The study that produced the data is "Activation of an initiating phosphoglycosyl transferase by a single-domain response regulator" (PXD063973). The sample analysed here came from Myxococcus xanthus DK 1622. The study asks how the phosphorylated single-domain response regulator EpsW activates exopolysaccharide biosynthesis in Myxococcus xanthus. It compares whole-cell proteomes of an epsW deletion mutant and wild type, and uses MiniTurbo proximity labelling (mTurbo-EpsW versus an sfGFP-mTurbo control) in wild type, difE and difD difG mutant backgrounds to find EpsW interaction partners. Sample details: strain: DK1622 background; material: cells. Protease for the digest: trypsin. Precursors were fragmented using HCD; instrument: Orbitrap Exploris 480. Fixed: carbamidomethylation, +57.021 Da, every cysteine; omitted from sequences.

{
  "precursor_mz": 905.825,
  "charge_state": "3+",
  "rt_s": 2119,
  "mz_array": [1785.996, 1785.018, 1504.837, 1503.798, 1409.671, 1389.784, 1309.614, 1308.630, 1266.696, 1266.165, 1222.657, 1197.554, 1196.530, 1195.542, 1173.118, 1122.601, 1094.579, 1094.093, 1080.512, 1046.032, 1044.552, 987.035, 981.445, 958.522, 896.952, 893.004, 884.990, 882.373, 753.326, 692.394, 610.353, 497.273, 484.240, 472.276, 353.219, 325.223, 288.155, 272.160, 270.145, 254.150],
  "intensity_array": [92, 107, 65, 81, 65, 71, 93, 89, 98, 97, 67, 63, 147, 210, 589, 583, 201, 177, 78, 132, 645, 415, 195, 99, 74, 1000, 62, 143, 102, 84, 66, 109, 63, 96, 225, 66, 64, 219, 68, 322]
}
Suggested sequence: ALSVTGVDGMPALNSAGNVLRPFTTVK
Estimated confidence: fairly high, 90%
Monoisotopic mass: 2714.4425 Da | Explained intensity: 69% | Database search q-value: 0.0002 | Species: Myxococcus xanthus | Precursor neutral mass: 2714.453 Da
What each peak is:
893.00  y17²⁺
1044.55  y20²⁺
1173.12  y23²⁺
1122.60  y22²⁺
987.04  y19²⁺
254.15  b3-H2O
353.22  b4-H2O
272.16  b3
1094.09  y21²⁺
1785.02  y17
958.52  y18²⁺
1266.17  y25²⁺
472.28  b5
692.39  y6
1389.78  y13
270.15  int. SVT-H2O
1222.66  y24²⁺
610.35  b7-H2O
288.16  int. SVT